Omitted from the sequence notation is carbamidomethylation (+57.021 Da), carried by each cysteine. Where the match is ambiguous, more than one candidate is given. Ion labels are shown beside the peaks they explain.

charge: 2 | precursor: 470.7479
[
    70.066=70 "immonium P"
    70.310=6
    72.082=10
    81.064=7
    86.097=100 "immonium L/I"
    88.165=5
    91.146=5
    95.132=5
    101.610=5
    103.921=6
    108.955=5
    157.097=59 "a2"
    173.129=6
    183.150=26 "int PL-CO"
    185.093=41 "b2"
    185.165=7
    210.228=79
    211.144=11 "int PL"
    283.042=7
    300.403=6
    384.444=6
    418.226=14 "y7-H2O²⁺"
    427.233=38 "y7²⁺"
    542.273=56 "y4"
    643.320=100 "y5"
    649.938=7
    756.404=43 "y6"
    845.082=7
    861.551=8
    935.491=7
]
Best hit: SPLTGFYR
Confidence in the match: 99%
Also possible: n/a
Modifications: none; Chemical formula: C44H65N11O12; Monoisotopic mass: 939.4814 Da; Precursor error: -0.2 ppm; Cleavages seen: 4 of 7; Stretches of unproven order: G5-R8

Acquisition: The sample was taken from Synechocystis sp. PCC 6803 substr. GT-I. Conditions of this sample: strain: PCC 6803 substrain GT-I; material: cells; medium: BG-11; setting: turbidostat photobioreactor, artificial day-night light regime, 7% CO2. The proteins had been digested by trypsin. MS2 spectra: HCD, acquired on Q Exactive HF.